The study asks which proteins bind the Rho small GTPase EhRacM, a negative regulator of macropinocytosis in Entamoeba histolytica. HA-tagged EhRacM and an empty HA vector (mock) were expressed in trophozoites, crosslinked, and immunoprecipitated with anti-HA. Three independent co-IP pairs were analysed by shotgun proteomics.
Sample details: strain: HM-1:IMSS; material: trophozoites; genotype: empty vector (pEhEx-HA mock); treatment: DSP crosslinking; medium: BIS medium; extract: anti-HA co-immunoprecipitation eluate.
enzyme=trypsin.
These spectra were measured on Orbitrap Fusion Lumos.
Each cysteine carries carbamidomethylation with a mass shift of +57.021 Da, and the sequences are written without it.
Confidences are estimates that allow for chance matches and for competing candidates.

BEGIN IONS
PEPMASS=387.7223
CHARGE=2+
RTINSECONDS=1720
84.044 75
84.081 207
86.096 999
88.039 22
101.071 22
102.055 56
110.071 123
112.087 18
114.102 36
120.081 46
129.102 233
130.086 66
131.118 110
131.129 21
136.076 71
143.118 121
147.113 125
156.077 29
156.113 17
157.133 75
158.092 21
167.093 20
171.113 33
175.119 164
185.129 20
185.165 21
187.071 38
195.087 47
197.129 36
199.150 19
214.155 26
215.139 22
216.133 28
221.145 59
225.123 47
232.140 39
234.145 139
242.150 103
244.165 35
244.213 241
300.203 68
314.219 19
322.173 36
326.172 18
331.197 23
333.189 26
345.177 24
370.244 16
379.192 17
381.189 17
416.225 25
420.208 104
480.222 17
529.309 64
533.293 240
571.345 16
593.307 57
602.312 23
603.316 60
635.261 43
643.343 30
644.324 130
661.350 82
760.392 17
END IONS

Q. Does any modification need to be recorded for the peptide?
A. Negative.

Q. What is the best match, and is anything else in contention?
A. IQIGESK
Certainty: 0.99

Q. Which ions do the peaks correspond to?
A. y1 (147.11); y2 (234.15); y4 (420.21); y5 (533.29); y6 (661.35); b2 (242.15); y1-H2O (129.10); y1-NH3 (130.09); y2-H2O (216.13); y3-H2O (345.18); y6-H2O (643.34); y6-NH3 (644.32); y6-H2O++ (322.17); b2-NH3 (225.12); a2 (214.16); IG-CO internal (143.12); IG internal (171.11); GE internal (187.07); immonium E-H2O (84.04); immonium K-NH3 (84.08); immonium L/I (86.10); immonium Q (101.07); immonium E (102.06)

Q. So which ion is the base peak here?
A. m/z: 86.096 | Ion: immonium L/I | Description: the immonium ion of leucine or isoleucine

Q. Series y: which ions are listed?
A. y1, y2, y4, y5 and y6.